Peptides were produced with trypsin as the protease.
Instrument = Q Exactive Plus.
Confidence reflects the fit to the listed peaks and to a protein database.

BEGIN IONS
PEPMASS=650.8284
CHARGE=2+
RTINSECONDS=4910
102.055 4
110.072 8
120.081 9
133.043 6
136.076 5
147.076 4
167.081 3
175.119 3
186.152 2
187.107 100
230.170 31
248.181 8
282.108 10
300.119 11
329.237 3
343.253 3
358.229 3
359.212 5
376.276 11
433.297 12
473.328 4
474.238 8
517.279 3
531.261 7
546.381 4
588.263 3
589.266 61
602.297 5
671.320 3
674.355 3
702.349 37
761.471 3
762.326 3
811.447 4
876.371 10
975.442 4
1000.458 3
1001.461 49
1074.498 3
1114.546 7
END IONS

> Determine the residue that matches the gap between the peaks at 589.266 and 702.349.
Difference 113.083, in line with leucine or isoleucine (L/I) (residue mass 113.084).

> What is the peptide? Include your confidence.
(tmt)-EDDLPSDLPA
Match confidence: 0.98

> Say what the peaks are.
y2 at 187.107, b3 at 589.266, b7 at 1001.461, b4 at 702.349, cleaved tag at 230.170, int PSD at 300.119, int PSD-H2O at 282.108, b2 at 474.238, b8 at 1114.546, b1 at 359.212, imm(E) at 102.055, a4 at 674.355

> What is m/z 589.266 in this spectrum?
The signal at m/z 589.266 is annotated b3: the first 3 residues (EDD), charge 1+.

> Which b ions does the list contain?
b1, b2, b3, b4, b7 and b8.

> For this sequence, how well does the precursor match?
Expected m/z 650.8271; deviation +1.9 ppm.

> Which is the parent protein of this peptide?
Albumin (ALB, P35747), residues 318 to 327.